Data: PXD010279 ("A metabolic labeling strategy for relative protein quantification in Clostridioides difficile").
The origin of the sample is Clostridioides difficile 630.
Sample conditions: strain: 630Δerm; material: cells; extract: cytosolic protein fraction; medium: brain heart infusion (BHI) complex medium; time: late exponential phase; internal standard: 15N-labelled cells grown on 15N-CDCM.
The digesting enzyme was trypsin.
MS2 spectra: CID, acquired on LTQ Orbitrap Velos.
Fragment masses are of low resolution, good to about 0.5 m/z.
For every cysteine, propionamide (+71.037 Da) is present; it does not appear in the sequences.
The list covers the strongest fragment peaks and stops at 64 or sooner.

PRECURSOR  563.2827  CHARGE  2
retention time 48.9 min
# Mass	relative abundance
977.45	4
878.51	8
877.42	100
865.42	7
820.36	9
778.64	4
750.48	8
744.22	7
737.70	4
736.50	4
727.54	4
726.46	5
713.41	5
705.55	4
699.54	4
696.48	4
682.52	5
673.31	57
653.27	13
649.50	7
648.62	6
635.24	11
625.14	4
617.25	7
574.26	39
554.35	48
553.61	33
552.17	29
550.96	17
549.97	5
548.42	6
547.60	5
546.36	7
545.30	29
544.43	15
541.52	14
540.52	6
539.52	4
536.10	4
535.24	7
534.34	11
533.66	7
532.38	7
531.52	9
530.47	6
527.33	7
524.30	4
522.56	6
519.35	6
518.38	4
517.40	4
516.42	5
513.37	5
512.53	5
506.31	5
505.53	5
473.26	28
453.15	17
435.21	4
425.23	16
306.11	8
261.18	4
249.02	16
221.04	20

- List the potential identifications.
  * TFGFVTPDNK - 0.99

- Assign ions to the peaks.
  877.42 -> y8; 673.31 -> y6; 554.35 -> precursor-H2O^2+; 574.26 -> y5; 552.17 -> b5; 473.26 -> y4; 221.04 -> a2; 453.15 -> b4; 249.02 -> b2; 425.23 -> a4; 653.27 -> b6; 534.34 -> b5-H2O; 635.24 -> b6-H2O; 820.36 -> y7; 750.48 -> b7; 306.11 -> b3; 878.51 -> y8 isotope; 865.42 -> b8; 261.18 -> y2; 435.21 -> b4-H2O

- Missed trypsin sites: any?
  No missed cleavages.

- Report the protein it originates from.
  Ribonuclease R (rnr, Q185A2), residues 148 to 157.